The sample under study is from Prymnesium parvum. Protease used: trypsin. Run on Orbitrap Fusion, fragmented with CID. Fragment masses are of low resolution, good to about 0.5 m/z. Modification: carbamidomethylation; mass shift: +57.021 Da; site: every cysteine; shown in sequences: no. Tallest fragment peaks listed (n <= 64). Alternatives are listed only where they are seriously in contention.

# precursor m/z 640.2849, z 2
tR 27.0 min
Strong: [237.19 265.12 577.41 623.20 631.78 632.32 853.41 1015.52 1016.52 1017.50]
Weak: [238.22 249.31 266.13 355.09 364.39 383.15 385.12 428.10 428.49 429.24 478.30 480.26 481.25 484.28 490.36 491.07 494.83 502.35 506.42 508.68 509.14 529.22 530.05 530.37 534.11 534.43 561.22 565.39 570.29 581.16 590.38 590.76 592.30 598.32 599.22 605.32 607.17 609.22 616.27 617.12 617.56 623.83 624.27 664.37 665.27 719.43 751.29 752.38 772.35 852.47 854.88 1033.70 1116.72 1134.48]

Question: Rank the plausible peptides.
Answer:
1) TYYTSGETETK [secure]

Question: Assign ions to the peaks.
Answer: 237.19 = a2; 265.12 = b2; 428.10 = b3; 478.30 = y4; 508.68 = y9²⁺; 529.22 = b4; 598.32 = b5-H2O; 616.27 = b5; 664.37 = y6; 751.29 = y7; 852.47 = y8; 1015.52 = y9

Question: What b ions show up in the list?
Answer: b2, b3, b4 and b5.